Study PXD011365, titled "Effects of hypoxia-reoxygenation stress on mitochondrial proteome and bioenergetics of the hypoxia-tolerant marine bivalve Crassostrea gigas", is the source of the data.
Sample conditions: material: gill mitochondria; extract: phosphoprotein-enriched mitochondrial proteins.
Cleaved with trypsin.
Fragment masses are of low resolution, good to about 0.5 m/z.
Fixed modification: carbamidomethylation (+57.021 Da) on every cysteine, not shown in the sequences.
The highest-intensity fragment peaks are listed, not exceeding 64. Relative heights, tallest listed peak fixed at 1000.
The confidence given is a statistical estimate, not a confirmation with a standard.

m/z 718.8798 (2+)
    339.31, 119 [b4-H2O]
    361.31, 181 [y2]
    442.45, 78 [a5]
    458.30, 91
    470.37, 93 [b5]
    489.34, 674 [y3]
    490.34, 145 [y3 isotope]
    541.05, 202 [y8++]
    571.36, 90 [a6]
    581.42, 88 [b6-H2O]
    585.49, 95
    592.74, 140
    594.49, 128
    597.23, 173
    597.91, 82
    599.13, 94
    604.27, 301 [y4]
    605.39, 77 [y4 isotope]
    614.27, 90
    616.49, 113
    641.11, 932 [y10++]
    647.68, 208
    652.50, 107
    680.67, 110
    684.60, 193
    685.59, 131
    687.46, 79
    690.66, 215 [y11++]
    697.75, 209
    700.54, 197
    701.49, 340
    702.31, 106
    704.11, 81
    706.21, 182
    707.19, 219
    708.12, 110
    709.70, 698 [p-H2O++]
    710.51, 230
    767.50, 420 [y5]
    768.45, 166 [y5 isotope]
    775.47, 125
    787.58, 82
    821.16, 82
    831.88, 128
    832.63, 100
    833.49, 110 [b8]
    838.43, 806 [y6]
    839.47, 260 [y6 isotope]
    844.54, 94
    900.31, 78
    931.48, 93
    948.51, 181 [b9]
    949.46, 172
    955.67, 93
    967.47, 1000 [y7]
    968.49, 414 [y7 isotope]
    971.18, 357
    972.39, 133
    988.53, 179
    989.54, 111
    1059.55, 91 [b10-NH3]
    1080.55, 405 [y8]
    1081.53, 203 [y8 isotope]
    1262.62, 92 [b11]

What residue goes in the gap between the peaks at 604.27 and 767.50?
The distance between the peaks is 163.23, which fits the residue mass of tyrosine (Y), 163.06.

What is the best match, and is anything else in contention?
GVSLLEAYDKWR
Reliability: 0.99

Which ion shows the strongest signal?
The peak at m/z 967.47 comes from y7, that is, the last 7 residues (EAYDKWR), charge 1+.

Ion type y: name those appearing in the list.
y2, y3, y4, y5, y6, y7, y8, y10 and y11.